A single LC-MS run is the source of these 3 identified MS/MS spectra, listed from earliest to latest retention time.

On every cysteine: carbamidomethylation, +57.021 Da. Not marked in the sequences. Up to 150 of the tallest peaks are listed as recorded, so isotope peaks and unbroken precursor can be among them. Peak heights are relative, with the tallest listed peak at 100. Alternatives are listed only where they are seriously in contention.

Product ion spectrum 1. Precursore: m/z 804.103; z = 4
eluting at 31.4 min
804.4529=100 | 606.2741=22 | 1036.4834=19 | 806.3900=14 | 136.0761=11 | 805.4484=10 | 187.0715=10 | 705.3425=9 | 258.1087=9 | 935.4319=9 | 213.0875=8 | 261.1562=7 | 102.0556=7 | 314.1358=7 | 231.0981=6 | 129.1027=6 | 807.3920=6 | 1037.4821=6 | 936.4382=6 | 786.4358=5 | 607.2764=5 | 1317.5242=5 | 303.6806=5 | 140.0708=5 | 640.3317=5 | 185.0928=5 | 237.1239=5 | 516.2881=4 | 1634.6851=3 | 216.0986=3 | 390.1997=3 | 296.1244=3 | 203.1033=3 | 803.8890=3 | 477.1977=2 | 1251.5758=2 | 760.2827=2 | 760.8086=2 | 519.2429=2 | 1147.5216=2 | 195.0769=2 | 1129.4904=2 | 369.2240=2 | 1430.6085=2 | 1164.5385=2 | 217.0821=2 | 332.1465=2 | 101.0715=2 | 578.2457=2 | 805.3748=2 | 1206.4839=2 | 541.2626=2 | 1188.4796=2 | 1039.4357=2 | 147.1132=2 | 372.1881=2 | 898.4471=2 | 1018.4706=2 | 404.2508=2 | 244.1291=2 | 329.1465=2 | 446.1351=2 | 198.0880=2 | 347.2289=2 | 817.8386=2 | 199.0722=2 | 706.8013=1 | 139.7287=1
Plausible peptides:
* ETTYTEQSHEELGEAGEASQTETVSEENK (near certain, 99%)
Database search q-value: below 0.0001 | Precursor neutral mass: 3212.383 Da
Annotated peaks:
* 101.0715 = Imm-Q
* 102.0556 = a1
* 129.1027 = y1-H2O
* 136.0761 = Imm-Y
* 147.1132 = y1
* 187.0715 = internal GE
* 198.0880 = internal QS-H2O
* 199.0722 = internal SE-H2O
* 203.1033 = a2
* 213.0875 = b2-H2O
* 216.0986 = internal QS
* 217.0821 = internal SE
* 231.0981 = b2
* 244.1291 = y2-NH3
* 258.1087 = internal EQ
* 261.1562 = y2
* 314.1358 = b3-H2O
* 329.1465 = internal AGEA
* 332.1465 = b3
* 372.1881 = y3-H2O
* 390.1997 = y3
* 477.1977 = b4-H2O
* 519.2429 = y4
* 578.2457 = b5-H2O
* 606.2741 = y5
* 607.2764 = y5 isotope
* 705.3425 = y6
* 806.3900 = y7
* 807.3920 = y7 isotope
* 817.8386 = b14 2+
* 935.4319 = y8
* 936.4382 = y8 isotope
* 1018.4706 = y9-H2O
* 1036.4834 = y9
* 1037.4821 = y9 isotope
* 1147.5216 = y10-NH3
* 1164.5385 = y10
* 1188.4796 = b10-H2O
* 1206.4839 = b10
* 1251.5758 = y11
* 1317.5242 = b11-H2O
* 1430.6085 = b12-H2O
* 1634.6851 = b14

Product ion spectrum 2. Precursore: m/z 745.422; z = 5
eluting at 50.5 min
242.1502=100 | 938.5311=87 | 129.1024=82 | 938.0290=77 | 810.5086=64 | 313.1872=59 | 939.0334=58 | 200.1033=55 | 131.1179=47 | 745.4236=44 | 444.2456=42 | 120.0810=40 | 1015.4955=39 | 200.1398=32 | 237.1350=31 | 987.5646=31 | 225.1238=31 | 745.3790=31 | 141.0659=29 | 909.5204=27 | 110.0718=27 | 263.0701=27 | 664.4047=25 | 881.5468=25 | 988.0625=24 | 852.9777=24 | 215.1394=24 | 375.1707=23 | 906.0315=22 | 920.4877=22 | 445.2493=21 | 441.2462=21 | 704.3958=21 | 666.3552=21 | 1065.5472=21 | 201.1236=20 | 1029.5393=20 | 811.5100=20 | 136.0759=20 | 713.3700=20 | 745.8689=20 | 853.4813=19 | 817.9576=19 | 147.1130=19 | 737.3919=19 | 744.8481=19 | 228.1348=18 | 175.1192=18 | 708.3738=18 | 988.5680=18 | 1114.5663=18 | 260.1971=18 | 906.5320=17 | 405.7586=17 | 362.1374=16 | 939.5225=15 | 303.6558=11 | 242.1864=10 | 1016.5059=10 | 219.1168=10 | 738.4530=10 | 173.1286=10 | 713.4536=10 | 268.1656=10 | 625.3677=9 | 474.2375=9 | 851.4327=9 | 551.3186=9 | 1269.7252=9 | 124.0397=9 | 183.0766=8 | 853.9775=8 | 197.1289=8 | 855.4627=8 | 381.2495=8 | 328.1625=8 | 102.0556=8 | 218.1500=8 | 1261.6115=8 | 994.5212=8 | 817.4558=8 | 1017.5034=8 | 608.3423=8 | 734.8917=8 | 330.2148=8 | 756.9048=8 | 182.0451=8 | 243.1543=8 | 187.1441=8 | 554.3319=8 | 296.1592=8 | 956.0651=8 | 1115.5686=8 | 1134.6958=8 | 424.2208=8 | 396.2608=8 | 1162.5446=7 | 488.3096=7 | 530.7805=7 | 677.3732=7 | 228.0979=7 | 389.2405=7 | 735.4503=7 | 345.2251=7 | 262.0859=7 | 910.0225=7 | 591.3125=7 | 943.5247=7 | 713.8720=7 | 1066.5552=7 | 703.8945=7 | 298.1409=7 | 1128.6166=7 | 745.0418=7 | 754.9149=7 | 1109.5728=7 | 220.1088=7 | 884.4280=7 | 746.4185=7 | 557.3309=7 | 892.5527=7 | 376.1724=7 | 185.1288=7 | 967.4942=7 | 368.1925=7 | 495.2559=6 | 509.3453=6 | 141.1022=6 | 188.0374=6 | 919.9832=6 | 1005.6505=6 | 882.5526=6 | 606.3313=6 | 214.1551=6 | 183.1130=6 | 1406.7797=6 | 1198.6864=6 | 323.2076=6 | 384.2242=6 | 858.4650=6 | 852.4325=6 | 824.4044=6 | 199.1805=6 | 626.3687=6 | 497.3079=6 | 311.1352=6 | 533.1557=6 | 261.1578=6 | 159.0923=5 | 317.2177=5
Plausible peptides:
* IQAQLALKPGLIGNANM(ox)VGLANLHAM(ox)GIAPPKVELK (near certain, 99%)
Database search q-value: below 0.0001 | Precursor neutral mass: 3722.074 Da
Annotated peaks:
* 102.0556 = Imm-E
* 110.0718 = Imm-H
* 129.1024 = y1-H2O
* 147.1130 = y1
* 214.1551 = a2
* 225.1238 = b2-NH3
* 242.1502 = b2
* 242.1864 = y2-H2O
* 243.1543 = b2 isotope
* 260.1971 = y2
* 268.1656 = internal PGL
* 296.1592 = b3-NH3
* 313.1872 = b3
* 323.2076 = internal PPK
* 328.1625 = internal QAQ
* 381.2495 = internal PGLI
* 384.2242 = internal AQLA
* 389.2405 = y3
* 396.2608 = internal LKPG
* 405.7586 = y7 2+
* 424.2208 = b4-NH3
* 441.2462 = b4
* 488.3096 = y4
* 551.3186 = internal PPKVE
* 554.3319 = b5
* 608.3423 = b6-NH3
* 625.3677 = b6
* 626.3687 = b6 isotope
* 664.4047 = internal PPKVEL
* 703.8945 = y13 2+
* 713.4536 = y6
* 738.4530 = b7
* 745.4236 = parent 5+
* 810.5086 = y7
* 811.5100 = y7 isotope
* 817.4558 = y15 2+
* 852.9777 = y16 2+
* 853.4813 = y16 2+ isotope
* 853.9775 = y16 2+ 2nd isotope
* 881.5468 = y8
* 882.5526 = y8 isotope
* 906.0315 = y18-CH4SO 2+
* 906.5320 = y18-CH4SO 2+ isotope
* 909.5204 = y17 2+
* 910.0225 = y17 2+ isotope
* 938.0290 = y18 2+
* 938.5311 = y18 2+ isotope
* 939.0334 = y18 2+ 2nd isotope
* 987.5646 = y19 2+
* 988.0625 = y19 2+ isotope
* 988.5680 = y19 2+ 2nd isotope
* 1134.6958 = y11-CH4SO
* 1198.6864 = y11
* 1269.7252 = y12
* 1406.7797 = y13

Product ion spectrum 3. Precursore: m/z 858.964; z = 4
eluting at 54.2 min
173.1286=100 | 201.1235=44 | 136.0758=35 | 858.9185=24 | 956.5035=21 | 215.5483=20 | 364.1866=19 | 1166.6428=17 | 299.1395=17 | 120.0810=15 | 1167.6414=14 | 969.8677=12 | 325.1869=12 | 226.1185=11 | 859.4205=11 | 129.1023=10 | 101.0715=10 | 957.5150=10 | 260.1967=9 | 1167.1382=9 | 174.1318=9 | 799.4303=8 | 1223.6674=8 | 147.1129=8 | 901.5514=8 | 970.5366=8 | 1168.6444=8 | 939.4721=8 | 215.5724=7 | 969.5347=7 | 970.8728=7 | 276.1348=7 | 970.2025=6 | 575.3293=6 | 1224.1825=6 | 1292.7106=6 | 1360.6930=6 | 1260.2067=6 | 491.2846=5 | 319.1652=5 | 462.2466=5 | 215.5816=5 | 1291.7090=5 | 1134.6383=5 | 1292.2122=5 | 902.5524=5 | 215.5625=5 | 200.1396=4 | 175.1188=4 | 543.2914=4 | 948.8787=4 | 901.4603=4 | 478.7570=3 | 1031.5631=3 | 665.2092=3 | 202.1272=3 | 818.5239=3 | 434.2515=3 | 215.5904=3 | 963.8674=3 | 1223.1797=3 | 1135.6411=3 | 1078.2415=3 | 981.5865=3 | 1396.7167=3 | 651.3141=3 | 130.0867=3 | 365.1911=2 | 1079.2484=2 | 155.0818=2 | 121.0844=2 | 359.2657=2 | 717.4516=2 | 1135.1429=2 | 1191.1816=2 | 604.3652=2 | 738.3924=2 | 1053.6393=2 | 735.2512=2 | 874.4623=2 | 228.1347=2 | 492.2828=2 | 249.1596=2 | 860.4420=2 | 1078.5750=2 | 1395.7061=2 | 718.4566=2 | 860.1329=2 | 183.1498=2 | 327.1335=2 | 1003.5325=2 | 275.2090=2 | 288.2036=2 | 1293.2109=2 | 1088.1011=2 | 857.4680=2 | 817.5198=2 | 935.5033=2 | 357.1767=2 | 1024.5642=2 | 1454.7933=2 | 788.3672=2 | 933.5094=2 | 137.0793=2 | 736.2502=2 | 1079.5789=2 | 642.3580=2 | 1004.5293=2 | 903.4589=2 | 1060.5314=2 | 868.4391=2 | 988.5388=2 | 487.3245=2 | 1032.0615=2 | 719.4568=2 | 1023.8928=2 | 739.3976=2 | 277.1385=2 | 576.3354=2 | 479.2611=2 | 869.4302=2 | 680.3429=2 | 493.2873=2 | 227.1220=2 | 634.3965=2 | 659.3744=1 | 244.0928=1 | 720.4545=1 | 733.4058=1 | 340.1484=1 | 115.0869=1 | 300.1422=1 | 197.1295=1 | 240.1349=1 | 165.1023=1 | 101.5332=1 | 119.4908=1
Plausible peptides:
* TVYYPQVHLGTISGAGM(ox)VRPTSVTPGLFQVLK (very likely, 90%)
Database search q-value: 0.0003 | Precursor neutral mass: 3431.827 Da
Annotated peaks:
* 101.0715 = Imm-Q
* 120.0810 = Imm-F
* 121.0844 = Imm-F isotope
* 129.1023 = y1-H2O
* 130.0867 = y1-NH3
* 136.0758 = Imm-Y
* 137.0793 = Imm-Y isotope
* 147.1129 = y1
* 155.0818 = internal PG
* 173.1286 = a2
* 174.1318 = a2 isotope
* 200.1396 = internal QV-CO
* 201.1235 = b2
* 202.1272 = b2 isotope
* 226.1185 = internal PQ
* 227.1220 = internal PQ isotope
* 228.1347 = internal QV
* 260.1967 = y2
* 276.1348 = internal FQ
* 277.1385 = internal FQ isotope
* 299.1395 = internal YY-CO
* 300.1422 = internal YY-CO isotope
* 325.1869 = internal PQV
* 327.1335 = internal YY
* 359.2657 = y3
* 364.1866 = b3
* 365.1911 = internal QVH
* 462.2466 = internal PQVH
* 487.3245 = y4
* 543.2914 = internal PGLFQ
* 575.3293 = internal PQVHL
* 576.3354 = internal PQVHL isotope
* 634.3965 = y5
* 642.3580 = internal PGLFQV
* 901.5514 = y8
* 902.5524 = y8 isotope
* 969.5347 = y28 3+
* 969.8677 = y28 3+ isotope
* 970.2025 = y28 3+ 2nd isotope
* 970.5366 = y28 3+ 3rd isotope
* 1023.8928 = y29 3+
* 1078.2415 = y30 3+
* 1078.5750 = y30 3+ isotope
* 1134.6383 = y23-CH4SO 2+
* 1135.1429 = y23-CH4SO 2+ isotope
* 1135.6411 = y23-CH4SO 2+ 2nd isotope
* 1166.6428 = y23 2+
* 1167.1382 = y23 2+ isotope
* 1167.6414 = y23 2+ 2nd isotope
* 1191.1816 = y24-CH4SO 2+
* 1223.1797 = y24 2+
* 1291.7090 = y25 2+
* 1292.2122 = y25 2+ isotope
* 1292.7106 = y25 2+ 2nd isotope
* 1293.2109 = y25 2+ 3rd isotope
Probably mixed in: AATHGLM(ox)LGALQGDGPLPAELEELR [z=3] - y1 175.1188, y2 288.2036, y5 659.3744, b9 868.4391, b10 939.4721, y8 956.5035, y11 1223.6674, y13 1395.7061

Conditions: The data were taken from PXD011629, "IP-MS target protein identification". Monoclonal antibodies were used to immunoprecipitate their target proteins from cell culture extracts, maize or zebrafish tissue lysates. The specific bands, identified by comparison with a negative antibody control on SDS-PAGE and Western blot, were excised and analysed by LC-MS/MS to identify the antigen. The sample was digested using trypsin. These are HCD spectra.